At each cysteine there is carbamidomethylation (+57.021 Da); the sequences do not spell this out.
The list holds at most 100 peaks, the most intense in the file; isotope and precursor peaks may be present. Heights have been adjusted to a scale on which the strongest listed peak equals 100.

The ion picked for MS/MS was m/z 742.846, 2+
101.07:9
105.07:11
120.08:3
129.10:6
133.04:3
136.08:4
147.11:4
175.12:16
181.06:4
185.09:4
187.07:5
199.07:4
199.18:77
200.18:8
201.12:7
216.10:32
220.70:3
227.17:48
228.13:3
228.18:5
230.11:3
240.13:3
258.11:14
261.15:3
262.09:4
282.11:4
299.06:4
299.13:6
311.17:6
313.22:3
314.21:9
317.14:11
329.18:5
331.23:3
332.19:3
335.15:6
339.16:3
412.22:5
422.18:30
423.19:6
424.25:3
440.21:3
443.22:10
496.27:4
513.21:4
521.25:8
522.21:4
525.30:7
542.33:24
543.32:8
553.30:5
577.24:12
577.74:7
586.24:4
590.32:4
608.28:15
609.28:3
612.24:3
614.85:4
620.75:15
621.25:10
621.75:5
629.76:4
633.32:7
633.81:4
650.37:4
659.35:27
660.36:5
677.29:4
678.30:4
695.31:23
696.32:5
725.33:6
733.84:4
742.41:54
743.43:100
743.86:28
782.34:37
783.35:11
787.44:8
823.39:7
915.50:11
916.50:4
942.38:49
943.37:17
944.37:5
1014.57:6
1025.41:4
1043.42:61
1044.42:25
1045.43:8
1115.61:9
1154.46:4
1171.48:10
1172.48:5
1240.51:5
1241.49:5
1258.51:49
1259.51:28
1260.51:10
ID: ILSQTCSSSVSCR
Est. probability: 99%
Chemical formula: C57H101N19O23S2; Matched intensity: 62%; Observed mass: 1483.677 Da
Annotated peaks:
  101.07 immonium Q
  133.04 immonium C(cam)
  175.12 y1
  199.18 a2
  200.18 a2+i
  201.12 internal LS
  216.10 internal SQ
  227.17 b2
  228.18 b2+i
  230.11 internal QT
  262.09 internal TC
  299.13 internal SQT-H2O
  311.17 internal LSQ-H2O
  314.21 b3
  317.14 internal SQT
  329.18 internal LSQ
  335.15 y2
  422.18 y3
  423.19 y3+i
  424.25 b4-H2O
  513.21 y9-H2O^2
  521.25 y4
  525.30 b5-H2O
  577.24 y10-H2O^2
  577.74 y10-H2O^2+i
  586.24 y10^2
  608.28 y5
  609.28 y5+i
  620.75 y11-H2O^2
  621.25 y11-H2O^2+i
  621.75 y11-H2O^2+2i
  629.76 y11^2
  695.31 y6
  696.32 y6+i
  733.84 precursor-H2O^2
  782.34 y7
  783.35 y7+i
  942.38 y8
  943.37 y8+i
  944.37 y8+2i
  1025.41 y9-H2O
  1043.42 y9
  1044.42 y9+i
  1045.43 y9+2i
  1154.46 y10-NH3
  1171.48 y10
  1172.48 y10+i
  1240.51 y11-H2O
  1241.49 y11-NH3
  1258.51 y11
  1259.51 y11+i
  1260.51 y11+2i
Another precursor seems to contribute: GEALTVQKPGTQTR (2+), giving b2 187.07, b3 258.11, y6 659.35, y7 787.44, y8 915.50, y9 1014.57, y10 1115.61

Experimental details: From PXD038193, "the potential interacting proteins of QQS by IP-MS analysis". Biological source: Arabidopsis thaliana. Experimental condition: material: anthers; time: flower stage 12-15; genotype: QQS overexpression (35S:QQS-GFP); extract: anti-GFP immunoprecipitation. The proteins underwent trypsin digestion. For these measurements the instrument was LTQ and fragmentation was done by HCD.